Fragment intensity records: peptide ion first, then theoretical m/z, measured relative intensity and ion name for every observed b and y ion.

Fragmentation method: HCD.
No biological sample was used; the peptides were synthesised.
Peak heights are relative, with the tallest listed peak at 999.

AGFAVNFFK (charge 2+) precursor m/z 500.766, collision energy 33
(129.07,133) "b2"
(147.11,129) "y1"
(276.13,395) "b3"
(294.18,260) "y2"
(327.68,8) "y5 2+"
(347.17,102) "b4"
(363.20,8) "y6 2+"
(436.74,69) "y7 2+"
(441.25,182) "y3"
(446.24,7) "b5"
(465.25,4) "y8 2+"
(555.29,379) "y4"
(560.28,3) "b6"
(654.36,726) "y5"
(725.40,999) "y6"
(872.47,148) "y7"
(929.49,187) "y8"

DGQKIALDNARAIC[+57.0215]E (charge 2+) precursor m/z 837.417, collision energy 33
(148.06,37) "y1"
(173.06,89) "b2"
(301.11,237) "b3"
(308.09,95) "y2"
(429.21,75) "b4"
(542.29,270) "b5"
(591.81,31) "b11 2+"
(613.33,128) "b6"
(627.33,35) "b12 2+"
(648.31,23) "y5"
(683.88,25) "b13 2+"
(687.36,119) "y12 2+"
(719.35,43) "y6"
(726.41,35) "b7"
(779.90,39) "y14 2+"
(833.39,235) "y7"
(948.42,250) "y8"
(1061.50,315) "y9"
(1132.54,999) "y10"
(1245.63,522) "y11"
(1253.66,20) "b12"
(1373.72,86) "y12"

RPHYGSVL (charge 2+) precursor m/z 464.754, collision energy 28
(132.10,392) "y1"
(231.17,195) "y2"
(254.16,500) "b2"
(277.65,52) "b4 2+"
(306.16,224) "b5 2+"
(318.20,11) "y3"
(349.67,953) "b6 2+"
(375.22,6) "y4"
(391.22,245) "b3"
(399.21,288) "b7 2+"
(538.29,39) "y5"
(554.28,132) "b4"
(611.30,156) "b5"
(675.35,156) "y6"
(698.34,999) "b6"
(772.40,15) "y7"
(797.41,593) "b7"

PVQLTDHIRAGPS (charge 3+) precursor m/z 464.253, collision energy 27
(197.13,450) "b2"
(203.10,166) "y2"
(260.12,38) "y3"
(325.19,228) "b3"
(331.16,30) "y4"
(369.21,330) "y7 2+"
(396.21,119) "b7 2+"
(426.72,78) "y8 2+"
(438.27,59) "b4"
(452.75,16) "b8 2+"
(477.24,200) "y9 2+"
(487.26,407) "y5"
(530.80,28) "b9 2+"
(533.79,458) "y10 2+"
(539.32,12) "b5"
(566.32,21) "b10 2+"
(594.83,277) "b11 2+"
(597.81,991) "y11 2+"
(600.35,486) "y6"
(647.35,999) "y12 2+"
(654.35,109) "b6"
(737.41,221) "y7"
(791.40,41) "b7"
(852.43,137) "y8"
(953.48,264) "y9"
(1066.56,132) "y10"

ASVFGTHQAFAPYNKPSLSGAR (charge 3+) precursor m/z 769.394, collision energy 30
(159.08,58) "b2"
(175.12,96) "y1"
(258.14,52) "b3"
(344.19,53) "y7 2+"
(590.33,52) "y6"
(595.32,184) "y11 2+"
(630.84,44) "y12 2+"
(687.38,999) "y7"
(700.34,27) "b7"
(739.89,39) "y14 2+"
(803.92,59) "y15 2+"
(815.47,73) "y8"
(828.40,68) "b8"
(872.45,101) "y16 2+"
(899.44,92) "b9"
(922.97,35) "y17 2+"
(929.52,127) "y9"
(951.48,141) "y18 2+"
(1025.02,122) "y19 2+"
(1046.51,129) "b10"
(1074.55,39) "y20 2+"
(1092.58,46) "y10"
(1117.54,286) "b11"
(1189.63,113) "y11"
(1377.66,37) "b13"
(1491.70,48) "b14"

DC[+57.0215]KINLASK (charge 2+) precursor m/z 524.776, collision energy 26
(147.11,70) "y1"
(234.14,164) "y2"
(276.06,173) "b2"
(305.18,68) "y3"
(372.69,8) "b6 2+"
(387.25,64) "y7 2+"
(404.16,38) "b3"
(418.27,31) "y4"
(451.72,2) "b8 2+"
(467.26,999) "y8 2+"
(517.24,70) "b4"
(532.31,162) "y5"
(631.29,24) "b5"
(645.39,290) "y6"
(744.37,32) "b6"
(773.49,231) "y7"
(815.41,52) "b7"
(902.44,28) "b8"

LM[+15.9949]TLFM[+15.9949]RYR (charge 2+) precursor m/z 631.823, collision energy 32
(175.12,999) "y1"
(261.13,405) "b2"
(338.18,279) "y2"
(362.17,250) "b3"
(451.24,183) "y6 2+"
(475.26,109) "b4"
(494.28,141) "y3"
(501.76,199) "y7 2+"

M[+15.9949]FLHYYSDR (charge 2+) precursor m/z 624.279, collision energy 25
(175.12,307) "y1"
(290.15,24) "y2"
(295.11,378) "b2"
(377.18,111) "y3"
(408.20,446) "b3"
(420.69,422) "y6 2+"
(477.23,373) "y7 2+"
(540.24,383) "y4"
(545.25,244) "b4"
(550.76,130) "y8 2+"
(703.30,765) "y5"
(708.32,136) "b5"
(840.36,999) "y6"
(871.38,63) "b6"
(953.45,400) "y7"
(958.41,11) "b7"
(1073.44,196) "b8"
(1100.52,60) "y8"